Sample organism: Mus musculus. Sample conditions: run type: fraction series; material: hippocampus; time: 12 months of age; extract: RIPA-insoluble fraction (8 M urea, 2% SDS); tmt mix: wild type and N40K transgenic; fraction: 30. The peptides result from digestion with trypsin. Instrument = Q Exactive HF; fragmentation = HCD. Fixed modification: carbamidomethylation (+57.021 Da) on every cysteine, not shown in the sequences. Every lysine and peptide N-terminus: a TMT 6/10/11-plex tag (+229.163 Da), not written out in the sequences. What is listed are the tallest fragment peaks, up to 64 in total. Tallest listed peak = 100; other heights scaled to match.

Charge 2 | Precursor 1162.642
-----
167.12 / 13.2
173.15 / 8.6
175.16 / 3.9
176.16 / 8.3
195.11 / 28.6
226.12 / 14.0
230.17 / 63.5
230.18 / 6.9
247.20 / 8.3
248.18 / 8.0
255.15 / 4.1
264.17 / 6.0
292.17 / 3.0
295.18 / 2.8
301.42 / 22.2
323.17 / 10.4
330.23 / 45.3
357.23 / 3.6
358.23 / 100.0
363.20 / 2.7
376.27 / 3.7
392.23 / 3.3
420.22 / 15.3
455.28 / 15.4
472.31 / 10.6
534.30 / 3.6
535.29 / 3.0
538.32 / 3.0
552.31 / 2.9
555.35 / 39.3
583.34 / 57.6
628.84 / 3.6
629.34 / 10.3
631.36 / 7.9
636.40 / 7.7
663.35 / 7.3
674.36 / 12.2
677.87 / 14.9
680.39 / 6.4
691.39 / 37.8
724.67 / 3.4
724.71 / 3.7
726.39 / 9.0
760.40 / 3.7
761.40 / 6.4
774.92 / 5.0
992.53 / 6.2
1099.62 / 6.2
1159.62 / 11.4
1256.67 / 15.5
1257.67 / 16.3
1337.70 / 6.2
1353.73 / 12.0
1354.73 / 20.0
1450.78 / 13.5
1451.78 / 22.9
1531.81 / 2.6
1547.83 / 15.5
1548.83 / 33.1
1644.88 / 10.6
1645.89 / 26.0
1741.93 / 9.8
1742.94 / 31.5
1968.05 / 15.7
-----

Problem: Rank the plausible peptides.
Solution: {"QPQPPPPPPPATAQPPPGAPR": "99%"}

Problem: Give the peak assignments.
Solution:
691.39  y_7
1159.62  y_12
1256.67  y_13
628.84  y_13++
1353.73  y_14
1450.78  y_15
1547.83  y_16
1644.88  y_17
1741.93  y_18
358.23  b_1
455.28  b_2
583.34  b_3
680.39  b_4
255.15  y_2-NH3
674.36  y_7-NH3
330.23  a_1
555.35  a_3
167.12  internal-PP-CO
195.11  internal-PP
226.12  internal-PQ
292.17  internal-PPP
323.17  internal-PQP
363.20  internal-PPPA
420.22  internal-PQPP
535.29  internal-PPPATA
230.17  whole tag
1257.67  y_13 isotope
1451.78  y_15 isotope